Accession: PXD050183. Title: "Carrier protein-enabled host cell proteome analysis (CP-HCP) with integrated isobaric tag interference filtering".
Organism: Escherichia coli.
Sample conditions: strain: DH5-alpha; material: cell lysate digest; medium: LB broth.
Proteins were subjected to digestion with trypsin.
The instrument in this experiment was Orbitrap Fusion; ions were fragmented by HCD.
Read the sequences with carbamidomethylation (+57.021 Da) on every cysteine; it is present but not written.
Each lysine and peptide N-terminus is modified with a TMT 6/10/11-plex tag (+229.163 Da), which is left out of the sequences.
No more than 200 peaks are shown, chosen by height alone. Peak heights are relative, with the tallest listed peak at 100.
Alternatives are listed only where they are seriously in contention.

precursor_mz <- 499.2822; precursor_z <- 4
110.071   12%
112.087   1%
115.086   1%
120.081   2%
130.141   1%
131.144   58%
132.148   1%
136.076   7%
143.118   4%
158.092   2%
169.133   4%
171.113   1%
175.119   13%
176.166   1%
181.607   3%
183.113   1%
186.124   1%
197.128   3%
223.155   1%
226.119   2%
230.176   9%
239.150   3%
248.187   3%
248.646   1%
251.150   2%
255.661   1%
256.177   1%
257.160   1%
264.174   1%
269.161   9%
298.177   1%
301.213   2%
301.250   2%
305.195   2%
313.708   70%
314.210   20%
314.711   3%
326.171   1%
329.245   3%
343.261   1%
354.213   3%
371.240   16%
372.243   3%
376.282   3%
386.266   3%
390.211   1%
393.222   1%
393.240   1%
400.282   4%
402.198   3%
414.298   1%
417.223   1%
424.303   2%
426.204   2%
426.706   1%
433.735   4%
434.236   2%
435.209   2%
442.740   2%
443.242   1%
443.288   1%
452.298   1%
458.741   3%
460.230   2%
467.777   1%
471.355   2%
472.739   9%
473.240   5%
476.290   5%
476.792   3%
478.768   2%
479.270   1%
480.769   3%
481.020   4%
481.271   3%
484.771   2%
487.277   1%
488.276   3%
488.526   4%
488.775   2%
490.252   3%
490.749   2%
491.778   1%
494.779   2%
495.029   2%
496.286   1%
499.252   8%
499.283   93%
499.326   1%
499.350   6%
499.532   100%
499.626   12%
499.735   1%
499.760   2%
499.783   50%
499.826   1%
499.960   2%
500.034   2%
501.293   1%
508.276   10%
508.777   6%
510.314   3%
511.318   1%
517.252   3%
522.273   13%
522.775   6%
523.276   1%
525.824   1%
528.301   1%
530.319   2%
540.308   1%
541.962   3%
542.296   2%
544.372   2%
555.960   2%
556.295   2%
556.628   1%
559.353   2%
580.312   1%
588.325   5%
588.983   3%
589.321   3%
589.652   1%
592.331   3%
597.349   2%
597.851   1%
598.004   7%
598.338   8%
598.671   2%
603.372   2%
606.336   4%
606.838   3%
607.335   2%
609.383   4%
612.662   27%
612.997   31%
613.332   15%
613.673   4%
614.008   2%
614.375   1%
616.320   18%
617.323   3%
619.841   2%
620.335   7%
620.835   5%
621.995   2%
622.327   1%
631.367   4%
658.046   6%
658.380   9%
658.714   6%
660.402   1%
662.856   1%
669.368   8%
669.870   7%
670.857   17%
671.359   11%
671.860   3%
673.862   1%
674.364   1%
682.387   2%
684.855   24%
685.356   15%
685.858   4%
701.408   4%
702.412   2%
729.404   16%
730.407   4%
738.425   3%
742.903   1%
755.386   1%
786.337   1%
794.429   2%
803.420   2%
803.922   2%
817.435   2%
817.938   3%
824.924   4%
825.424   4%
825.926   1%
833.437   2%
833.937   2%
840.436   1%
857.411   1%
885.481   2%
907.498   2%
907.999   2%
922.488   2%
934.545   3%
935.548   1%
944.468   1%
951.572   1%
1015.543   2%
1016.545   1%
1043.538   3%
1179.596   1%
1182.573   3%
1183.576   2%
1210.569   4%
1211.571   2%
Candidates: no confident match
Neutral mass: 1993.100 Da